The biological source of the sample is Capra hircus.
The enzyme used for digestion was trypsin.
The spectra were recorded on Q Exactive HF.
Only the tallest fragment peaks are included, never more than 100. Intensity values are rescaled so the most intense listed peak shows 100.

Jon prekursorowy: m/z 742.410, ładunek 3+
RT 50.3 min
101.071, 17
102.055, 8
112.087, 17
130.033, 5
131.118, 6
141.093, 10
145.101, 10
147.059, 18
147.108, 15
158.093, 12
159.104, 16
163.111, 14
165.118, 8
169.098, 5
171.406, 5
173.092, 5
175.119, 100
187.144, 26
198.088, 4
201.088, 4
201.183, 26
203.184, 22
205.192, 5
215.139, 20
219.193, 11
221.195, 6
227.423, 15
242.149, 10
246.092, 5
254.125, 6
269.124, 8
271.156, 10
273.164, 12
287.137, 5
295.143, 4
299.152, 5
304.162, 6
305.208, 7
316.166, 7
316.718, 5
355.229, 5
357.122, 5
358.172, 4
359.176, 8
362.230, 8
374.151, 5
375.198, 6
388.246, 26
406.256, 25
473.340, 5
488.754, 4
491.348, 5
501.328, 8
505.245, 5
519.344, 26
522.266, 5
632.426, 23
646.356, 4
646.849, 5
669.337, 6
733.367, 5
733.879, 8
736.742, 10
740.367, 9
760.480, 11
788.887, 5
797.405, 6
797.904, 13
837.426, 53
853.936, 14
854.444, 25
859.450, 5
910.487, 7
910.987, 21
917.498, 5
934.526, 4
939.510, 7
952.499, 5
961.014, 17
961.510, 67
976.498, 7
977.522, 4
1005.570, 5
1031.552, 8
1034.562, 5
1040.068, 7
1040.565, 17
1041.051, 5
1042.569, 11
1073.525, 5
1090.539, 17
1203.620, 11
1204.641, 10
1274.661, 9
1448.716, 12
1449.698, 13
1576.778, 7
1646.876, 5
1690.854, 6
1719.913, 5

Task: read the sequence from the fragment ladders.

Precursor: m/z 742.410; charge: 3+; neutral mass: 2224.208 Da.

From the C-terminus, the y series, with water plus one proton (19.018) as its origin:
y1 175.119: +156.101 = R
y2 304.162: +129.043 = E
y3 375.198: +71.036 = A
y4 522.266: +147.068 = F
y5 669.337: +147.071 = F
y6 740.367: +71.030 = A
y7 837.426: +97.059 = P
Gap between the last y ion and the whole peptide (MH+): 1387.79 = an unresolved gap

From the N-terminus, the b series, with one proton (1.007) as its origin:
b1 406.256: +405.249 = T with the terminal +304.21
b2 519.344: +113.088 = L/I
b3 632.426: +113.082 = L/I
b4 760.480: +128.054 = Q
b 934.526: +174.046 = tentatively S + S
b 1005.570: +71.044 = A

The complement of y 837.426 lies 383.23 from b 1005.570: an unresolved gap

What the steps support is [+304.2054]-TLLQ[174.046]A[383.23]PAFFAER; they leave the rest open. L is written for L/I.

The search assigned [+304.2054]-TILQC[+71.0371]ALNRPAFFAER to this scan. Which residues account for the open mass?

The gap of 174.046 is C[+71.0371], calculated 174.046.
The gap of 383.23 is LNR, calculated 383.228.
Peptide mass: 2224.209 Da (calculated).

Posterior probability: 0.90
Marked peaks:
mz,ion
175.119,y1 +R
304.162,y2 +E
375.198,y3 +A
522.266,y4 +F
669.337,y5 +F
740.367,y6 +A
837.426,y7 +P
646.356,y11²⁺
733.367,y12²⁺ +C[+71.0371]
797.405,y13²⁺ +Q
853.936,y14²⁺ +L
910.487,y15²⁺ +I
406.256,b1 +[+304.2054]-T
519.344,b2 +I
632.426,b3 +L
760.480,b4 +Q
934.526,b5 +C[+71.0371]
1005.570,b6 +A
158.093,y1-NH3
287.137,y2-NH3
358.172,y3-NH3
505.245,y4-NH3
976.498,y8-NH3
488.754,y8-NH3²⁺
1090.539,y9-NH3
1203.620,y10-NH3
1274.661,y11-NH3
1448.716,y12-NH3
1576.778,y13-NH3
788.887,y13-NH3²⁺
501.328,b2-H2O
917.498,b5-NH3
491.348,a2
736.742,prec-NH3³⁺
316.166,int PAF
359.176,int C[+71.0371]AL
374.151,int QC[+71.0371]A
101.071,Q immonium
102.055,E immonium
112.087,R-NH3 immonium
854.444,y14²⁺+i